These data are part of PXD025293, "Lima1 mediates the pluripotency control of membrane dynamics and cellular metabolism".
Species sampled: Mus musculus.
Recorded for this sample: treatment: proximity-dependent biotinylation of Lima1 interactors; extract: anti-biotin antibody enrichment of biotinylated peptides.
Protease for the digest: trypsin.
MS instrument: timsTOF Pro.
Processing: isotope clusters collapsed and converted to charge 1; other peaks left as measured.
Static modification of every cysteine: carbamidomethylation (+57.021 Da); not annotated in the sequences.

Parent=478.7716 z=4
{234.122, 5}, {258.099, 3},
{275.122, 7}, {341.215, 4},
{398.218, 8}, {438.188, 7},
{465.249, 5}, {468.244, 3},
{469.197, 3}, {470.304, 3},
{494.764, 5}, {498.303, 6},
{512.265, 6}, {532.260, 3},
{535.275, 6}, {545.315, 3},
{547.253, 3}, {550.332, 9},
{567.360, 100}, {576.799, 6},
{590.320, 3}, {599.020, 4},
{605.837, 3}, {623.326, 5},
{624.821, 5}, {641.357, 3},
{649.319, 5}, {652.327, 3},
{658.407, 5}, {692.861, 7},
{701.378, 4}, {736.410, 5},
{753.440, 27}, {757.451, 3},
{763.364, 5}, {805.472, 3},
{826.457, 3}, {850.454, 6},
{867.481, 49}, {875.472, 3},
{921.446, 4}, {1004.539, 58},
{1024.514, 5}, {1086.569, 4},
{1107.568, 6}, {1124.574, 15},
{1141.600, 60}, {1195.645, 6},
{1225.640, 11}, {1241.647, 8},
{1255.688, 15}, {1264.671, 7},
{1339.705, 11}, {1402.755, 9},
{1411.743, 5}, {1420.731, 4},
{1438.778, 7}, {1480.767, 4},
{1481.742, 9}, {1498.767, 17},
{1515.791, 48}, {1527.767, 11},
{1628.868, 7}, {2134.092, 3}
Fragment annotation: 470.304 = y4; 567.360 = y5 +P; 753.440 = y6 +W; 867.481 = y7 +N; 1004.539 = y8 +H; 1141.600 = y9 +H; 701.378 = y11++ +FI; 1515.791 = y12 +N; 1628.868 = y13 +I; 550.332 = y5-NH3; 736.410 = y6-NH3; 850.454 = y7-NH3; 1124.574 = y9-NH3; 692.861 = y11-NH3++; 1498.767 = y12-NH3; 275.122 = internal-HH; 341.215 = internal-LIN; 398.218 = internal-FIH; 438.188 = internal-HNW; 535.275 = internal-FIHH
Best match: GLLINFIHHNWPS[Dehydrated]LLR
Match probability: 0.85
Mods: dehydration on S13
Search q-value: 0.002
From protein: DNA topoisomerase 2-alpha (Top2a, Q01320)
Organism: Mus musculus
Measured neutral mass: 1911.057 Da
Stretches of unproven order: G1-L3, F6-I7, S13-R16